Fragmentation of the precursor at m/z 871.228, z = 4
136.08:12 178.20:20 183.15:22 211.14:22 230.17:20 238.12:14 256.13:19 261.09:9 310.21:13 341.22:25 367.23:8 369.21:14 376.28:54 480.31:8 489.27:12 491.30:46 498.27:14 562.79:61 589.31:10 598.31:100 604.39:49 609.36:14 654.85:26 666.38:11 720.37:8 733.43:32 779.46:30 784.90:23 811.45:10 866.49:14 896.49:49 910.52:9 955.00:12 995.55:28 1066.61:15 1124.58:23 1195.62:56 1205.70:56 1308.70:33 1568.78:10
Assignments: y1 +K(tmt) = 376.28 | y2 +D = 491.30 | y3 +L = 604.39 | y4 +E = 733.43 | y5 +Y = 896.49 | y8 +PIV = 1205.70 | b1 +(tmt)-H = 367.23 | b2 +L = 480.31 | b3 +E = 609.36 | b4 +G = 666.38 | b5 +L = 779.46 | b6 +S = 866.49 | b7 2+ +E = 498.27 | b8 +E = 1124.58 | b8 2+ = 562.79 | b9 +A = 1195.62 | b9 2+ = 598.31 | b10 +I = 1308.70 | b10 2+ = 654.85 | b11 2+ +M = 720.37 | b12 +E = 1568.78 | b12 2+ = 784.90 | b15 2+ +LNL = 955.00 | b7-H2O 2+ = 489.27 | b9-H2O 2+ = 589.31 | int LP-CO = 183.15 | int LP = 211.14 | int PTG-H2O = 238.12 | int PTG = 256.13 | int ME = 261.09 | int PIV = 310.21 | int LNL = 341.22 | int LPTG = 369.21 | Imm-Y = 136.08 | cleaved tag = 230.17
Shortlist:
1. (tmt)-HLEGLSEEAIMELNLPTGIPIVYELDK(tmt) | 99%
Modifications: a TMT 6/10/11-plex tag on the N-terminus and a TMT 6/10/11-plex tag on K27
Elemental formula: C152[13C]8H259N33[15N]2O48S
Calculated mass: 3480.8832 Da
Explained intensity: 92%
Protein's organism: Mus musculus
Precursor neutral mass: 3480.883 Da

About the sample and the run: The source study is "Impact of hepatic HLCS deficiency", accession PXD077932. Source organism: Mus musculus. Sample conditions: run type: fraction series; material: liver; genotype: Hlcs floxed; time: 24 h fasted; tmt mix: eGFP-injected control and iCre-injected Hlcs liver knockout; fraction: 5. The proteins underwent trypsin digestion. Fragmentation: HCD; instrument: Orbitrap Fusion Lumos.